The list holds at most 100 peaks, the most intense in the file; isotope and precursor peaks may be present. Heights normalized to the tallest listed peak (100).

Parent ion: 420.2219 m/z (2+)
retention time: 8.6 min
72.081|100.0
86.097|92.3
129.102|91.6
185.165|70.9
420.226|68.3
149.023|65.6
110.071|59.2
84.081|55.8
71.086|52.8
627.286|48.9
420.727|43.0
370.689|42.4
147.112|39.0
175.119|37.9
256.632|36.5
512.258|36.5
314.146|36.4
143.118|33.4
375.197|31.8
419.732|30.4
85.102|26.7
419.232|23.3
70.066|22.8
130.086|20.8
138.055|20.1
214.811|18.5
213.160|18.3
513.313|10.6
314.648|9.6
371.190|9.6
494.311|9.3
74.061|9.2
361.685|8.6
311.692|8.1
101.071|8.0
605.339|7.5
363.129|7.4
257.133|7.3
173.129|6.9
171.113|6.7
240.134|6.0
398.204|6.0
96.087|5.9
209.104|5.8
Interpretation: VLDHAER, 99%
PTMs: none
Molecular formula: C35H58N12O12
Theoretical neutral mass: 838.4297 Da
Cleavages seen: 5 of 6
Organism: Nasonia vitripennis
Observed mass: 838.429 Da
Stretches of unproven order: A5-E6
Identified fragments: [(72.08, "immonium V"), (86.10, "immonium L/I"), (185.17, "a2"), (110.07, "immonium H"), (627.29, "y5"), (370.69, "y6++"), (175.12, "y1"), (256.63, "y4++"), (512.26, "y4"), (314.15, "y5++"), (375.20, "y3"), (213.16, "b2"), (314.65, "y5++ M+1"), (371.19, "y6++ M+1"), (361.69, "y6-H2O++"), (257.13, "y4++ M+1"), (209.10, "internal HA")]

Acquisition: The origin of the sample is Nasonia vitripennis. The proteins underwent trypsin digestion. The instrument in this experiment was Q Exactive HF.